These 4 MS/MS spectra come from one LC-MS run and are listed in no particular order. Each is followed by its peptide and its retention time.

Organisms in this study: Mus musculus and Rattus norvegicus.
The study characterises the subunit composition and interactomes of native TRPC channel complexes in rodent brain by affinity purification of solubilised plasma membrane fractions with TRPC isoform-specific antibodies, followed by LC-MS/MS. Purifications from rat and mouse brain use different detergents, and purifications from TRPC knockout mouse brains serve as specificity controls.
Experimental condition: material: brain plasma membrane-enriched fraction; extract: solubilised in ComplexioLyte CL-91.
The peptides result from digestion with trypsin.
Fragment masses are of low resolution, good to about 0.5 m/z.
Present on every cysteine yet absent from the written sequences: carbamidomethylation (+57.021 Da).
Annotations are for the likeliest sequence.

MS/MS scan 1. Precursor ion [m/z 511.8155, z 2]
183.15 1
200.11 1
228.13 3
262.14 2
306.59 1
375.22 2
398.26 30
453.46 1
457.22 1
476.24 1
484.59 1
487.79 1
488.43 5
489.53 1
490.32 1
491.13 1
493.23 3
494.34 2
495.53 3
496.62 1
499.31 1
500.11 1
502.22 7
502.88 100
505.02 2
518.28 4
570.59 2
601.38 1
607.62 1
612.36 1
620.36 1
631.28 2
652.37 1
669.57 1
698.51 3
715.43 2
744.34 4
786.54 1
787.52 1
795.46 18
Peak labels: 262.14 -> y2 +DK; 488.43 -> y4 +LL; 698.51 -> y6 +PI; 795.46 -> y7 +P; 398.26 -> y7(2+); 228.13 -> b2 +QV; 518.28 -> b5-NH3; 744.34 -> b7-NH3; 502.88 -> precursor-H2O(2+); 489.53 -> y4 M+1
First choice: QVPPILLDK (0.99)
RT: 58.9 min

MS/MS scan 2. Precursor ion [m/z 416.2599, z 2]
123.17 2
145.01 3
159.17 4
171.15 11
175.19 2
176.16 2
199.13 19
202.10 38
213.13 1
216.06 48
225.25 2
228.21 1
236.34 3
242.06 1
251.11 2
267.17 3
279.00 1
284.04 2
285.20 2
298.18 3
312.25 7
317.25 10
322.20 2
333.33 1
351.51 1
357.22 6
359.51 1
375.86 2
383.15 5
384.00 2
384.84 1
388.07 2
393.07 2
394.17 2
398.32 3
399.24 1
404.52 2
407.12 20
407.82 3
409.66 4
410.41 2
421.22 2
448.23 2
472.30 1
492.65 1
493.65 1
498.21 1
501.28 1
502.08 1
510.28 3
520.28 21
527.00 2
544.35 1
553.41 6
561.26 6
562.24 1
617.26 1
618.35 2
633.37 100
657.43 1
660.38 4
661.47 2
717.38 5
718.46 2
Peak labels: 322.20 -> y2 +M[Oxidation]R; 520.28 -> y4 +VV; 633.37 -> y5 +I; 317.25 -> y5(2+); 199.13 -> b2 +VV; 312.25 -> b3 +I; 510.28 -> b5 +VV; 171.15 -> a2; 407.12 -> precursor-H2O(2+)
First choice: VVIVVM[Oxidation]R (0.99)
RT: 44.1 min

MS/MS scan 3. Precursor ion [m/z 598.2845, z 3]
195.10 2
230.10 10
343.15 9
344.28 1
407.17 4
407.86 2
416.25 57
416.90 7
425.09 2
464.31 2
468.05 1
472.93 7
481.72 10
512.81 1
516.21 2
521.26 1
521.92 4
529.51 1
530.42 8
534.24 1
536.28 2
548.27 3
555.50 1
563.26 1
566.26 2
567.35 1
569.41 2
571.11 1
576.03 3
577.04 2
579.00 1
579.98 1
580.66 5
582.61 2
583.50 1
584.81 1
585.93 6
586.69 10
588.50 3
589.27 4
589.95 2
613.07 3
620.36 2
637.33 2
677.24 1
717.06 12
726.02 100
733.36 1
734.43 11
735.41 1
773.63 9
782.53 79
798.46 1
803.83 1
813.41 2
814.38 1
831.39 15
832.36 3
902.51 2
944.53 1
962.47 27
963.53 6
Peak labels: 536.28 -> y5; 734.43 -> y7 +PT; 831.39 -> y8 +P; 416.25 -> y8(2+); 613.07 -> y12(2+); 726.02 -> y14(2+) +PE; 782.53 -> y15(2+) +L; 230.10 -> b2 +TQ; 343.15 -> b3 +L; 569.41 -> b5 +PE; 962.47 -> b9; 481.72 -> b9(2+); 530.42 -> b10(2+) +P; 407.17 -> y8-H2O(2+); 717.06 -> y14-H2O(2+); 773.63 -> y15-H2O(2+); 472.93 -> b9-H2O(2+); 735.41 -> y7 M+1; 832.36 -> y8 M+1; 963.53 -> b9 M+1
First choice: TQLPEGHQAPPTGCSGR (0.99)
RT: 36.5 min

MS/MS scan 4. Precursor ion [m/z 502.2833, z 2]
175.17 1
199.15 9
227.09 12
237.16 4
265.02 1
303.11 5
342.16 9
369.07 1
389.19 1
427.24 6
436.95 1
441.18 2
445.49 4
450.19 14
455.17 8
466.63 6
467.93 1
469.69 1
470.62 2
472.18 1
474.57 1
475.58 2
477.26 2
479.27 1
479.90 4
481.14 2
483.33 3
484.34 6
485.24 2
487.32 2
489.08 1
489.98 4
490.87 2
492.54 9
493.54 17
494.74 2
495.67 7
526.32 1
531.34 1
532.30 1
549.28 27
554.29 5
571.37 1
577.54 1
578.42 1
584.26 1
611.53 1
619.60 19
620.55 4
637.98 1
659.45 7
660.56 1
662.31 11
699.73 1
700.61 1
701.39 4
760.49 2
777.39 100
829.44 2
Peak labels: 303.11 -> y2 +QR; 450.19 -> y3 +M[Oxidation]; 549.28 -> y4 +V; 662.31 -> y5 +I; 777.39 -> y6 +D; 227.09 -> b2 +II; 342.16 -> b3 +D; 455.17 -> b4 +I; 554.29 -> b5 +V; 701.39 -> b6 +M[Oxidation]; 199.15 -> a2; 427.24 -> a4; 493.54 -> precursor-H2O(2+)
First choice: IIDIVM[Oxidation]QR (0.99)
RT: 50.8 min